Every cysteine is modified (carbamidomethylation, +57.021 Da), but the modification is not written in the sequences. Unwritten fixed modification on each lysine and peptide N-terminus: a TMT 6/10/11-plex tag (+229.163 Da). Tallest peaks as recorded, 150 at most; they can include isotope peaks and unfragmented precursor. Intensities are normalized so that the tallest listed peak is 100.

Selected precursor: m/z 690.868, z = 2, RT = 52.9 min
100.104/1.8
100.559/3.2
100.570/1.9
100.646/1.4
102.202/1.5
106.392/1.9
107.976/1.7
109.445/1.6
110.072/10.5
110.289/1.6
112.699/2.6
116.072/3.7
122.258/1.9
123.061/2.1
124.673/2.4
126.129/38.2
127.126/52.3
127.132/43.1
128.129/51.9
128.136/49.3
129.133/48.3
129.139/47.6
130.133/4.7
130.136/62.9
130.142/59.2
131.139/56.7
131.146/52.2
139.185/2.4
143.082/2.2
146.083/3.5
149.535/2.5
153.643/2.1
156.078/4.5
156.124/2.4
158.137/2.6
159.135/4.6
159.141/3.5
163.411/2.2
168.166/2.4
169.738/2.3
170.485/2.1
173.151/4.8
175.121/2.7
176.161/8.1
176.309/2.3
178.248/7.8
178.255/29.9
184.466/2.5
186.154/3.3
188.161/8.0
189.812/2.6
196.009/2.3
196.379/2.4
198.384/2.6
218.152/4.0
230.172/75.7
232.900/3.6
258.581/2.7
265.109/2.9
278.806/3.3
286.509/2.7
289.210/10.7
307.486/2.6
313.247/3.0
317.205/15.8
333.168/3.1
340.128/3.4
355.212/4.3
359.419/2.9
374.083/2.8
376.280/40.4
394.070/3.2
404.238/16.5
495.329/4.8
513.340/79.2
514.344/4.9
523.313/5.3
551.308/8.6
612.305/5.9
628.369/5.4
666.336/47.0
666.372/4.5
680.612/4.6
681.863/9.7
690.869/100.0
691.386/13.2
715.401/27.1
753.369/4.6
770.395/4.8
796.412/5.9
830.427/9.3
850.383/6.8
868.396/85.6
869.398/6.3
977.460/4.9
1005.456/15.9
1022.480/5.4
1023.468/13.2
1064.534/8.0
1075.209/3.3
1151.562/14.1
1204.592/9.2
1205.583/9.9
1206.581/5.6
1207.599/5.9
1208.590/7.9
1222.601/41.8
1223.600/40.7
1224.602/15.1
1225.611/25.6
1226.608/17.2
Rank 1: SSFDSDHK
Match confidence: 99%
Modifications: only the fixed ones
Molecular formula: C54[13C]8H95N13[15N]2O20
Calculated mass: 1379.7087 Da
Cleavages seen: 7 of 7
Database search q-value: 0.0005
Species: Desulfitobacterium hafniense
Assignments: 376.280 = y1+, 513.340 = y2+, 628.369 = y3+, 715.401 = y4+, 830.427 = y5+, 1064.534 = y7+, 317.205 = b1+, 404.238 = b2+, 551.308 = b3+, 666.336 = b4+, 753.369 = b5+, 868.396 = b6+, 1005.456 = b7+, 495.329 = y2-H2O+, 850.383 = b6-H2O+, 289.210 = a1+, 523.313 = a3+, 977.460 = a7+, 681.863 = precursor-H2O++, 690.869 = precursor++, 340.128 = int(SDH), 110.072 = Imm-H, 230.172 = intact tag, 126.129 = tag reporter, 127.126 = tag reporter, 127.132 = tag reporter, 128.129 = tag reporter, 128.136 = tag reporter, 129.133 = tag reporter, 129.139 = tag reporter, 130.133 = tag reporter, 130.136 = tag reporter, 130.142 = tag reporter, 131.139 = tag reporter, 131.146 = tag reporter, 514.344 = y2+ M+1, 869.398 = b6+ M+1

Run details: Species sampled: Desulfitobacterium hafniense DCB-2. Recorded for this sample: strain: DCB-2; material: cells; extract: OFF-Gel peptide fraction; fraction: 05. For digestion, trypsin was used. How were the spectra acquired? On Orbitrap Fusion Lumos, using HCD.